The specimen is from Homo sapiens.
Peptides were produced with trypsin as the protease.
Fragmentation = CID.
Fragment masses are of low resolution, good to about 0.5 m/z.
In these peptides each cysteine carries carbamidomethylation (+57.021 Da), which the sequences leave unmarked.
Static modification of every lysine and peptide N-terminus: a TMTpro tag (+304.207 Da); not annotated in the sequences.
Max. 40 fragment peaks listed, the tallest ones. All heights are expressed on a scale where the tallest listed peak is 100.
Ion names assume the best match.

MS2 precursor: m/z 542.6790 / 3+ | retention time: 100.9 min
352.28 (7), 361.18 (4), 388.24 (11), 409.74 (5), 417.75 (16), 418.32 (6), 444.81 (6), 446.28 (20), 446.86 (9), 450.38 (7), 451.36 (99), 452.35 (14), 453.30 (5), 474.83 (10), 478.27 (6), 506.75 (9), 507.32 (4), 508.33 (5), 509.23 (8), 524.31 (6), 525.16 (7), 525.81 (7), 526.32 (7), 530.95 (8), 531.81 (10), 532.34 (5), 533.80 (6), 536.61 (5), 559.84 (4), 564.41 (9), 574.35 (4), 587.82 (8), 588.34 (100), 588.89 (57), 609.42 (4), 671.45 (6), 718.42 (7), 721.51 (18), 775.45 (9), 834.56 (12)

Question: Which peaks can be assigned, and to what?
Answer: b5++ = 417.75 | b6++ = 446.28 | y1+ = 451.36 | b7++ = 474.83 | b8++ = 531.81 | y2+ = 564.41 | y9++ = 587.82 | b4+ = 721.51 | y5-NH3+ = 775.45 | b5+ = 834.56

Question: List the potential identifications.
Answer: FVAVLGGNIK
Estimated confidence: 0.99

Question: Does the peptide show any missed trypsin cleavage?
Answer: No, none.

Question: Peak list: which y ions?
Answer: y1, y2 and y9.

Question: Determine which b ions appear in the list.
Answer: b4, b5, b6, b7 and b8.